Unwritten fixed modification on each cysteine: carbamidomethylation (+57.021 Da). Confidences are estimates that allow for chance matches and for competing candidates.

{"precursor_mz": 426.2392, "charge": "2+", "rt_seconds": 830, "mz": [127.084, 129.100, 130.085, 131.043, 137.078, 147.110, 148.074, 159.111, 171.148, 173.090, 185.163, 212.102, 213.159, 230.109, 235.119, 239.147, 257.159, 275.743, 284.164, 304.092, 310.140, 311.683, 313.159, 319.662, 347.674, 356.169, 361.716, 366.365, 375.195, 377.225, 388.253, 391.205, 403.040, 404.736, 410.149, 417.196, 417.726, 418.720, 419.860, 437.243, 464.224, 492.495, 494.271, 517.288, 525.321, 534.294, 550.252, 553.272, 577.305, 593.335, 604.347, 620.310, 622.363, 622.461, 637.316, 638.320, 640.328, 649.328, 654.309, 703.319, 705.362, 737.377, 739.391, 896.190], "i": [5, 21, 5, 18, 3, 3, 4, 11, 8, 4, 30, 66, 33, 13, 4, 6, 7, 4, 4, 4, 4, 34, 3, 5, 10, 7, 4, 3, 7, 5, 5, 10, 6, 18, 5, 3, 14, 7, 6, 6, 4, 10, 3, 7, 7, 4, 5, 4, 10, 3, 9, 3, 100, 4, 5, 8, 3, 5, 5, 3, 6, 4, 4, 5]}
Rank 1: [Carbamyl]-SVPHLQK
Match confidence: likely
Interpreted peaks: 147.110 is y_1, 388.253 is y_3, 525.321 is y_4, 622.363 is y_5, 311.683 is y_5^2, 131.043 is b_1, 230.109 is b_2, 464.224 is b_4, 577.305 is b_5, 705.362 is b_6, 129.100 is y_1-H2O, 130.085 is y_1-NH3, 257.159 is y_2-H2O, 212.102 is b_2-H2O, 417.726 is parent-NH3^2, 235.119 is internal PH

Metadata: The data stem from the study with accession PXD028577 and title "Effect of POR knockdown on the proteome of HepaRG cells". Sampled organism(s): Homo sapiens. Proteomic effects of CRISPR/Cas9-mediated POR knockdown in the human hepatic cell line HepaRG were studied. Two independent POR knockdown lines were compared with a vector control line using label-free LC-MS/MS, with three biological replicates each. Proteins were proteolysed with trypsin. Source instrument: 6550 iFunnel Q-TOF LC/MS.